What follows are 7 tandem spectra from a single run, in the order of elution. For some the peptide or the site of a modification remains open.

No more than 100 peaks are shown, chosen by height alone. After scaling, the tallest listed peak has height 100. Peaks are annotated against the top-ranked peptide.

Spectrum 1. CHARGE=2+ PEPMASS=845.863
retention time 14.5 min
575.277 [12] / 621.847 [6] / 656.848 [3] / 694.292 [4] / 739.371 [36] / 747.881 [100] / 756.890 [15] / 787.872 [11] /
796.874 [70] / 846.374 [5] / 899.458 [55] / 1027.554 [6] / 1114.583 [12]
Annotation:
575.277: y5
899.458: y8
1027.554: y9
1114.583: y10
621.847: y11++
694.292: b6-H3PO4
796.874: p-H3PO4++
First choice: S(ph)NS(ph)KSKPNLPSESR - 85% or none of these - 15%
Theoretical neutral mass: 1689.7124 Da | Matched intensity: 49% | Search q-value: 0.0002 | Protein match: Serine/arginine-rich splicing factor 4 (SRSF4, Q08170) | Protein positions: 446-459 | Taxon: Homo sapiens | Precursor neutral mass: 1689.711 Da

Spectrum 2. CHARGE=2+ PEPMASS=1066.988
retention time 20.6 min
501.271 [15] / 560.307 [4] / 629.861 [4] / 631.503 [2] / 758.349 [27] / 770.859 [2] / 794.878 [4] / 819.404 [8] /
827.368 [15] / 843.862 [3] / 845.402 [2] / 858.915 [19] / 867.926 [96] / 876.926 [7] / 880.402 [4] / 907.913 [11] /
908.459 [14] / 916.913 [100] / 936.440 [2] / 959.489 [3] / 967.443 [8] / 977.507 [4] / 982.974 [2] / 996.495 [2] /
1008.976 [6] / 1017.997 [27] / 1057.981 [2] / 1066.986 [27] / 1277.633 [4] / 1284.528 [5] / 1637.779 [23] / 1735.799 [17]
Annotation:
501.271: y4
758.349: y6
1284.528: y11
1735.799: y16
916.913: y17++
967.443: y18++
827.368: y7-H3PO4
1637.779: y16-H3PO4
819.404: y16-H3PO4++
867.926: y17-H3PO4++
907.913: y17-H2O++
1277.633: b14-H3PO4
1017.997: p-H3PO4++
1057.981: p-H2O++
1066.986: p++
First choice: AQTPPGPSLSGSKS(ph)PC(cam)PQEK - 75% or AQTPPGPSLSGS(ph)KSPC(cam)PQEK - 10% or none of these - 15%
These differ only in where the modification sits.
Protein match: Serine/arginine repetitive matrix protein 2 (SRRM2, Q9UQ35) | Protein positions: 1001-1020 | Taxon: Homo sapiens | Precursor neutral mass: 2131.961 Da

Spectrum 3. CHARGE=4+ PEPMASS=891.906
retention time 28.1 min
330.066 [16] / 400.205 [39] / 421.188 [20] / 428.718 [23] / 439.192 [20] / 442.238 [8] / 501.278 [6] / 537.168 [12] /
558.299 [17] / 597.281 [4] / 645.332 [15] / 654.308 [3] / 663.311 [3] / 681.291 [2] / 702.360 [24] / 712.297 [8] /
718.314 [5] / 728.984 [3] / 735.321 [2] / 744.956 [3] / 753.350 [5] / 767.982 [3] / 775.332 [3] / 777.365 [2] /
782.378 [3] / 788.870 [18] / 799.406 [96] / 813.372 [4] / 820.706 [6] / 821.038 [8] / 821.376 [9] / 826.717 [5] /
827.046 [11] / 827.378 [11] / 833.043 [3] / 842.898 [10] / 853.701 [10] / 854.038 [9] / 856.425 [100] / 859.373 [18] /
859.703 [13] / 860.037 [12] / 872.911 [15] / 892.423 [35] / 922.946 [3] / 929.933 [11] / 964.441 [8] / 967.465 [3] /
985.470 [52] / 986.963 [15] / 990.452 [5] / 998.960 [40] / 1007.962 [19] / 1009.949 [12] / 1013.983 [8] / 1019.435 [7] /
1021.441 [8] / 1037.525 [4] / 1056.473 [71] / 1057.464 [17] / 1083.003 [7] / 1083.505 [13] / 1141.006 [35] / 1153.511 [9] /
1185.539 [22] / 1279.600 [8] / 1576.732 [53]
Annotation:
558.299: y5
645.332: y6
702.360: y7
799.406: y8
400.205: y8++
856.425: y9
428.718: y9++
985.470: y10
1185.539: y12
537.168: b5
1021.441: b20++
1141.006: b23++
782.378: y8-NH3
967.465: y10-H2O
439.192: b5-H3PO4
1019.435: b11-H3PO4
872.911: b18-H3PO4++
1007.962: b21-H3PO4++
1056.473: b22-H3PO4++
First choice: SS(ph)PGQPEAGPEGAQERPSQAAPAVEAEGPGSSQAPR - 75% or S(ph)SPGQPEAGPEGAQERPSQAAPAVEAEGPGSSQAPR - 10%
These differ only in where the modification sits.
Protein match: Alpha-taxilin (TXLNA, P40222) | Protein positions: 18-53 | Taxon: Homo sapiens | Precursor neutral mass: 3563.595 Da

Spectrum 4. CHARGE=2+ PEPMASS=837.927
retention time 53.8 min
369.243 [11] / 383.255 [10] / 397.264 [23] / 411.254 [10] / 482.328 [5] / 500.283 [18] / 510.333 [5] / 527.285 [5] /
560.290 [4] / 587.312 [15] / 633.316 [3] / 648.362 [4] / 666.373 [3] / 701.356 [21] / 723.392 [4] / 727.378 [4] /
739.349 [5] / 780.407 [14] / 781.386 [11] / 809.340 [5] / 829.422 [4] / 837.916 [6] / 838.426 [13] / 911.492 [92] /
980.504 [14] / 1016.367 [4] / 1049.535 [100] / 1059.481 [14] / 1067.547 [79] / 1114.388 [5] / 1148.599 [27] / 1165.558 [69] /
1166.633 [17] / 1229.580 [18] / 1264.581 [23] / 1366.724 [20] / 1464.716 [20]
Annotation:
500.283: y4
587.312: y5
701.356: y6
911.492: y8
1264.581: y11
1464.716: y13
781.386: y14++
411.254: b4
510.333: b5
980.504: y9-H3PO4
1067.547: y10-H3PO4
1166.633: y11-H3PO4
1366.724: y13-H3PO4
666.373: b7-H3PO4
829.422: p-NH3++
First choice: IPSIVSS(ph)PLNSPLDR - 95%
Theoretical neutral mass: 1673.8390 Da | Matched intensity: 50% | Protein match: Nuclear pore complex protein Nup153 (NUP153, P49790) | Protein positions: 328-342 | Taxon: Homo sapiens | Precursor neutral mass: 1673.839 Da

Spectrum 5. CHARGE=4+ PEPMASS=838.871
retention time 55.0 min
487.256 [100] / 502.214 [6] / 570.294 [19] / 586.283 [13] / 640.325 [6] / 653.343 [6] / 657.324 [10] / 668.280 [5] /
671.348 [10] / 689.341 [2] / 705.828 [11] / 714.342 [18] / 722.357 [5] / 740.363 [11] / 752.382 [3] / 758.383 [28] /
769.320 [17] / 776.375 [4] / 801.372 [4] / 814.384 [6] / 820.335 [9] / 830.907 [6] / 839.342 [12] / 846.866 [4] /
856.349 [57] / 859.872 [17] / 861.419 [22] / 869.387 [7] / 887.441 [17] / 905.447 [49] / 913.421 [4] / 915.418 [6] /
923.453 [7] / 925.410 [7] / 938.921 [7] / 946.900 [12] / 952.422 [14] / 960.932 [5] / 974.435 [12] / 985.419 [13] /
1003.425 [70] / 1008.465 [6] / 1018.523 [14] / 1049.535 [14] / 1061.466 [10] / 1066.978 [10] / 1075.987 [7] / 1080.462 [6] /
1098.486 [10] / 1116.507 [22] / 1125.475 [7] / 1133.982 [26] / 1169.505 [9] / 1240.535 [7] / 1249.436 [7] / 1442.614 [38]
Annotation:
487.256: y5
668.280: y6
769.320: y7
856.349: y8
1003.425: y9
502.214: y9++
1116.507: y10
570.294: y6-H3PO4
671.348: y7-H3PO4
758.383: y8-H3PO4
905.447: y9-H3PO4
985.419: y9-H2O
1018.523: y10-H3PO4
1098.486: y10-H2O
705.828: y14-H2O++
846.866: y16-H2O++
640.325: b7-H2O
1240.535: b23-NH3++
814.384: p-H3PO4++++
First choice: TVAISDAAQLPHDYC(cam)TT(ph)PGGTLFSTT(ph)PGGTR - 15% or TVAIS(ph)DAAQLPHDYC(cam)TTPGGTLFSTT(ph)PGGTR - 15% or T(ph)VAISDAAQLPHDYC(cam)TTPGGTLFSTT(ph)PGGTR - 15% or TVAISDAAQLPHDY(ph)C(cam)TTPGGTLFSTT(ph)PGGTR - 5% or none of these - 50%
These differ only in where the modification sits.
Precursor neutral mass: 3351.455 Da

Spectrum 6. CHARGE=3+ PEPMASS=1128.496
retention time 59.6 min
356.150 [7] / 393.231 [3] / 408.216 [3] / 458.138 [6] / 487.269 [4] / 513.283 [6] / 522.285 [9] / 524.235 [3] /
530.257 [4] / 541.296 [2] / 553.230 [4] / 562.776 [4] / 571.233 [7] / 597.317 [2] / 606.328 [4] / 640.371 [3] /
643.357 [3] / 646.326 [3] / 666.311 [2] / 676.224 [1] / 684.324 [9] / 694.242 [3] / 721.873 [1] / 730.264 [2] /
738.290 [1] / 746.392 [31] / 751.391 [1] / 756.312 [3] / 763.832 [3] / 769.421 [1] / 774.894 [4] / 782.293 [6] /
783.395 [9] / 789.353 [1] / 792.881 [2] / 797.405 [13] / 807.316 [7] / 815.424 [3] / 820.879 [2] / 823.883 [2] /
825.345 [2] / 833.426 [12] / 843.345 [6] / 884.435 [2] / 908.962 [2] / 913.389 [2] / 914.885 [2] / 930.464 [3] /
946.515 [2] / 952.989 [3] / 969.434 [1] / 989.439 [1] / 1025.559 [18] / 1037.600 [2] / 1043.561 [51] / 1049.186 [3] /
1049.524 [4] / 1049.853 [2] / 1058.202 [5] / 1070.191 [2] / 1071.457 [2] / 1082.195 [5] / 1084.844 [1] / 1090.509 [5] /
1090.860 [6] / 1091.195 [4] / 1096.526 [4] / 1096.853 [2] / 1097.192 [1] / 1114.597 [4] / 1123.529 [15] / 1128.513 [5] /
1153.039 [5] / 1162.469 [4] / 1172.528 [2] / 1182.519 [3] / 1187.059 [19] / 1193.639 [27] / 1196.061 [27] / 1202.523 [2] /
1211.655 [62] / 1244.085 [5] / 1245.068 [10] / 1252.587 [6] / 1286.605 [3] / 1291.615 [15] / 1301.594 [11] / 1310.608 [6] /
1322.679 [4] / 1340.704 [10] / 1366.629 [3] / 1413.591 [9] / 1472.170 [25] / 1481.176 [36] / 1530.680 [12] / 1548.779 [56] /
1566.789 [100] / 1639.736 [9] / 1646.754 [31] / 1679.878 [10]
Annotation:
393.231: y3
746.392: y6
833.426: y7
946.515: y8
1043.561: y9
522.285: y9++
1114.597: y10
1211.655: y11
606.328: y11++
1340.704: y12
1566.789: y14
1679.878: y15
908.962: y16++
1245.068: y22++
1301.594: y23++
782.293: b7
815.424: y7-H2O
408.216: y7-H2O++
1025.559: y9-H2O
513.283: y9-H2O++
1193.639: y11-H2O
597.317: y11-H2O++
1322.679: y12-H2O
1548.779: y14-H2O
774.894: y14-H2O++
1196.061: y22-H3PO4++
1252.587: y23-H3PO4++
684.324: b7-H3PO4
797.405: b8-H3PO4
884.435: b9-H3PO4
524.235: internal PEEPA
First choice: LLGS(ph)SEDLSSDS(ph)ESHLPEEPAPLSPQQAFR - 15% or LLGSS(ph)EDLSSDS(ph)ESHLPEEPAPLSPQQAFR - 15% or LLGS(ph)SEDLSS(ph)DSESHLPEEPAPLSPQQAFR - 15% or LLGSS(ph)EDLSS(ph)DSESHLPEEPAPLSPQQAFR - 15% or none of these - 40%
These differ only in where the modification sits.
Precursor neutral mass: 3382.466 Da

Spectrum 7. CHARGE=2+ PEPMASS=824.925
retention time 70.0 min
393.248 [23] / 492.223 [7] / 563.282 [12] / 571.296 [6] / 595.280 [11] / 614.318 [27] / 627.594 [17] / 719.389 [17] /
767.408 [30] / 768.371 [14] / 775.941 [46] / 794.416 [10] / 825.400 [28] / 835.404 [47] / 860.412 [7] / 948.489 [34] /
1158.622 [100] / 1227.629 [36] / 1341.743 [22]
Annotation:
492.223: y4
835.404: y7
948.489: y8
1158.622: y10
768.371: y13++
571.296: y10-NH3++
1227.629: y11-H3PO4
614.318: y11-H3PO4++
719.389: y13-H3PO4++
393.248: b4-H3PO4
775.941: p-H3PO4++
First choice: LPLS(ph)PIITLEEDTK - 90%
Theoretical neutral mass: 1647.8372 Da | Matched intensity: 72% | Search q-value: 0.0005 | Protein match: NHS-like protein 2 (NHSL2, Q5HYW2) | Protein positions: 1031-1044 | Taxon: Homo sapiens | Precursor neutral mass: 1647.835 Da

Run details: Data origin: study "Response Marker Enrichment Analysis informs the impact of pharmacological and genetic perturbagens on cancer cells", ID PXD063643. The analysed material came from Homo sapiens. Conditions of this sample: strain: P31/FUJ; material: acute myeloid leukaemia cell line cells; health: acute myeloid leukaemia; treatment: cytarabine; dose: 2 µM; time: 2 h; extract: phosphopeptide enrichment (TiO2). Proteolytic enzyme: trypsin. Run on Q Exactive.